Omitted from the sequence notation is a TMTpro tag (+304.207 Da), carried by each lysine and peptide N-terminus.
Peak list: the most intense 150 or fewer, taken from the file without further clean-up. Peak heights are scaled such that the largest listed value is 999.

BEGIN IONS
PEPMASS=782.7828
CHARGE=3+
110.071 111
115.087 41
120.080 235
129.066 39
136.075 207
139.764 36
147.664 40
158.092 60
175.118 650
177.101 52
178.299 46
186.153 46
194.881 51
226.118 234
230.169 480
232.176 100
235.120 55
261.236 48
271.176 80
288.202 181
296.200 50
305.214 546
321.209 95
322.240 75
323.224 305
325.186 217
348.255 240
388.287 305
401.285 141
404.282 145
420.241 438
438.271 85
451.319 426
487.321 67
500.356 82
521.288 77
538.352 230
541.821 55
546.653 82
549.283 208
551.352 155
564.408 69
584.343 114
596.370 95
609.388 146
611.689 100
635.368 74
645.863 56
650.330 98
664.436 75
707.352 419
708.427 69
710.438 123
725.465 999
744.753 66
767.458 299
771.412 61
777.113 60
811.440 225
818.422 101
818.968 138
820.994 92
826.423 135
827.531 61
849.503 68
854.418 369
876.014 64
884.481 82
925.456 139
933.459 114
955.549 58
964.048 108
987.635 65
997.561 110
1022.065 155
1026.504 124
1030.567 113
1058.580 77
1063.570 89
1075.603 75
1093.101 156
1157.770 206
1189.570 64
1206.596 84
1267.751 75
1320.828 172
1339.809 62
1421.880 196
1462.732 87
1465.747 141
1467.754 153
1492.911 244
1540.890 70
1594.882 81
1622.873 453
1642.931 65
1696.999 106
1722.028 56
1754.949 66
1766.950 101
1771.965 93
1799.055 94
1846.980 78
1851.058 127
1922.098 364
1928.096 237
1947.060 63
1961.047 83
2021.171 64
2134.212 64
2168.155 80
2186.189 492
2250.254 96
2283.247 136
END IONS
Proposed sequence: DETGFATYKPQVIIR (0.99)
Elemental formula: C95[13C]14H174N22[15N]4O30 | Calculated monoisotopic mass: 2345.3240 Da | Precursor error: +1.1 ppm | Bonds covered: 13 of 14 | Protein match: Laminin subunit alpha-2 (Lama2, Q60675) | Location: 1259-1273 | Organism: Mus musculus | Observed mass: 2345.327 Da | Order not shown by the fragments: P10-Q11
Fragment matches:
| m/z | ion |
|---|---|
| 120.080 | immonium F |
| 136.075 | immonium Y |
| 158.092 | y1-NH3 |
| 175.118 | y1 |
| 271.176 | y2-NH3 |
| 288.202 | y2 |
| 305.214 | whole tag |
| 325.186 | internal PQV |
| 401.285 | y3 |
| 420.241 | b1 |
| 438.271 | internal PQVI |
| 500.356 | y4 |
| 521.288 | a2 |
| 549.283 | b2 |
| 551.352 | internal PQVII |
| 650.330 | b3 |
| 707.352 | b4 |
| 725.465 | y6 |
| 777.113 | precursor-NH3+++ |
| 811.440 | b9++ |
| 826.423 | a5 |
| 854.418 | b5 |
| 925.456 | b6 |
| 964.048 | y14++ |
| 1026.504 | b7 |
| 1157.770 | y7 |
| 1189.570 | b8 |
| 1320.828 | y8 |
| 1421.880 | y9 |
| 1492.911 | y10 |
| 1696.999 | y12 |
| 1846.980 | b11 |

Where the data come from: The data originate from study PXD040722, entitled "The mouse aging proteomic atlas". Sample origin: Mus musculus. Sample conditions: strain: C57BL/6J; genotype: wild type; mixed in run: ages 6, 15, 24 and 30 months. The sample was digested using trypsin. MS/MS acquired on Orbitrap Fusion Lumos.